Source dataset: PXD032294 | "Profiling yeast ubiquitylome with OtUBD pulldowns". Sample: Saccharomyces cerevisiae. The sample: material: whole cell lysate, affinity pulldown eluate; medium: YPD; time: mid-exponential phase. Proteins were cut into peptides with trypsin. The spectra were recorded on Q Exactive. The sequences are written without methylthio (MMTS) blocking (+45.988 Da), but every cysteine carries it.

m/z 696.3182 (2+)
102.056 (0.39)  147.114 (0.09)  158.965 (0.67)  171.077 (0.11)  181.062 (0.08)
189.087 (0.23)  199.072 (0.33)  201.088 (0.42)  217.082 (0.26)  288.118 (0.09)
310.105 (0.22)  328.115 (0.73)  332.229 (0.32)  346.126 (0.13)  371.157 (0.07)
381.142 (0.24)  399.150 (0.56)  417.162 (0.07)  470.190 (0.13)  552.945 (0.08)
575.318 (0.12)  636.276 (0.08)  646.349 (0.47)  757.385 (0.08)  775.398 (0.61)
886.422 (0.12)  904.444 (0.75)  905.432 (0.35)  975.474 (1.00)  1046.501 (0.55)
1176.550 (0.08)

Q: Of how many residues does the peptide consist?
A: Residues: 13.

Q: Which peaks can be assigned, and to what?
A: 102.056 -> a1, 147.114 -> y1, 189.087 -> a2, 199.072 -> b2-H2O, 201.088 -> EA internal, 217.082 -> b2, 288.118 -> SEA internal, 328.115 -> b3-H2O, 332.229 -> y3, 346.126 -> b3, 399.150 -> b4-H2O, 417.162 -> b4, 470.190 -> b5-H2O, 575.318 -> y5, 646.349 -> y6, 757.385 -> y7-H2O, 775.398 -> y7, 886.422 -> y8-H2O, 904.444 -> y8, 975.474 -> y9, 1046.501 -> y10

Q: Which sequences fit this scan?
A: ESEAAEEANEGKK
Confidence: 0.99

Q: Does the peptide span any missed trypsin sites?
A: Yes, 1: after K12.